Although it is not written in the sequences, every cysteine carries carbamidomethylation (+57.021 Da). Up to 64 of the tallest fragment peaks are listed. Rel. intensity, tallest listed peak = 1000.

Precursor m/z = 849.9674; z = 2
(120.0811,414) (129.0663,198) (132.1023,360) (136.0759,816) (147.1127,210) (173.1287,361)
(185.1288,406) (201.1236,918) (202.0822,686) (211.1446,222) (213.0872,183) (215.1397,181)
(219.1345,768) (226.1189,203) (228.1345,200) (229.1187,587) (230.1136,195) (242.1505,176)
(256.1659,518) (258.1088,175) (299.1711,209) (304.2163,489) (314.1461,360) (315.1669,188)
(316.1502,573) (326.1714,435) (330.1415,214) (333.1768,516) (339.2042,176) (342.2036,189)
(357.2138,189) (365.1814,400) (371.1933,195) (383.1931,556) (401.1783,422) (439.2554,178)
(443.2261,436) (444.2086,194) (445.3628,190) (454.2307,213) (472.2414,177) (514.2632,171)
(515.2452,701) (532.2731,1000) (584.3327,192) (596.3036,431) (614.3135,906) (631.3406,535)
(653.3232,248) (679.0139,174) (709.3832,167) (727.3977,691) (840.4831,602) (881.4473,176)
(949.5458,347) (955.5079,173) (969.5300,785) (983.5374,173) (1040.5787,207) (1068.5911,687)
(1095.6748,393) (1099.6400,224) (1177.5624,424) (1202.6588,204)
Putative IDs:
- AAITQELLEVVAGANSL [99%]
Modifications: none | Elemental formula: C74H127N19O26 | Mass error: +0.2 ppm | Order taken from the database: A1-I3, Q5-E6, A12-A14
Ion assignments: {"AG internal": 129.0663, "y1": 132.1023, "AI internal": 185.1288, "y2-18": 201.1236, "NS internal": 202.0822, "IT internal": 215.1397, "y2": 219.1345, "VAG internal": 228.1345, "EV internal": 229.1187, "TQ internal": 230.1136, "b3": 256.1659, "QE internal": 258.1088, "VAGA internal": 299.1711, "AGAN internal": 314.1461, "y3-18": 315.1669, "y3-17": 316.1502, "GANS internal": 330.1415, "y3": 333.1768, "b4-18": 339.2042, "LEV internal": 342.2036, "b4": 357.2138, "QEL internal": 371.1933, "y5-18": 443.2261, "y5-17": 444.2086, "ITQE internal": 472.2414, "y6-18": 514.2632, "y6-17": 515.2452, "y6": 532.2731, "b6-18": 596.3036, "b6": 614.3135, "y7": 631.3406, "b7-18": 709.3832, "b7": 727.3977, "b8": 840.4831, "y10-17": 955.5079, "b9": 969.5300, "b10": 1068.5911}

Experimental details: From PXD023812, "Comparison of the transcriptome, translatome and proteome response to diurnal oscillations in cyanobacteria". Source species: Synechocystis sp. PCC 6803 substr. GT-I. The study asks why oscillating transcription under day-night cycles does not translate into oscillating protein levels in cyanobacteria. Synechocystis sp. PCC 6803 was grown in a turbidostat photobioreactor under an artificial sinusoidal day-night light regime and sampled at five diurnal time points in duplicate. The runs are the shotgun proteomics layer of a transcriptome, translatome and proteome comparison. Sample conditions: strain: PCC 6803 substrain GT-I; material: cells; medium: BG-11; setting: turbidostat photobioreactor, artificial day-night light regime, 7% CO2. Digestion protease: trypsin. Instrument and fragmentation method: Q Exactive HF, HCD.